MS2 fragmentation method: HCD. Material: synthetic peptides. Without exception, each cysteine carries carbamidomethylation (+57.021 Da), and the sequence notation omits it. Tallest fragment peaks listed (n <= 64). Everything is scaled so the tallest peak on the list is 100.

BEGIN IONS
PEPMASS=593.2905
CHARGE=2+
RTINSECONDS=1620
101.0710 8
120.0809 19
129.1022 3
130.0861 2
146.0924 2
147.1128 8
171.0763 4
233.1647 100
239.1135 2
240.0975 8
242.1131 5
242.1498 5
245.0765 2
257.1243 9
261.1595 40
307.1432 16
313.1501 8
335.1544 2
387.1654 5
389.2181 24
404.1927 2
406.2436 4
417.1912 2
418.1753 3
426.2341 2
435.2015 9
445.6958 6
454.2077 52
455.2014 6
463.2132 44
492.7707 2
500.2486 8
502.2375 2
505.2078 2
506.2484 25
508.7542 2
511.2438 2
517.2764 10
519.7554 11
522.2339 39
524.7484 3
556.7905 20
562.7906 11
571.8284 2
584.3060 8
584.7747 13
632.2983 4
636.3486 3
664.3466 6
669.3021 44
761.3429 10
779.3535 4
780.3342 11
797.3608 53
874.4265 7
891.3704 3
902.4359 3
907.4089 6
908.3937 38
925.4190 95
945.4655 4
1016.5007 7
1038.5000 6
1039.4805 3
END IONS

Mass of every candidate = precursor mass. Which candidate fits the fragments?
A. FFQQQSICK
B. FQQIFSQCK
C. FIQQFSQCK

It is C, FIQQFSQCK.

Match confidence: confident
Explained peaks:
147.11	y1
307.14	y2
435.20	y3
522.23	y4
669.30	y5
335.15	y5^2+
797.36	y6
925.42	y7
463.21	y7^2+
1038.50	y8
519.76	y8^2+
261.16	b2
389.22	b3
517.28	b4
664.35	b5
129.10	y1-18
130.09	y1-17
417.19	y3-18
418.18	y3-17
505.21	y4-17
779.35	y6-18
780.33	y6-17
907.41	y7-18
908.39	y7-17
454.21	y7-18^2+
511.24	y8-17^2+
500.25	b4-17
233.16	a2
636.35	a5
584.77	precursor-17^2+
242.15	internal IQ
257.12	internal QQ
404.19	internal QQF
101.07	imm(Q)
120.08	imm(F)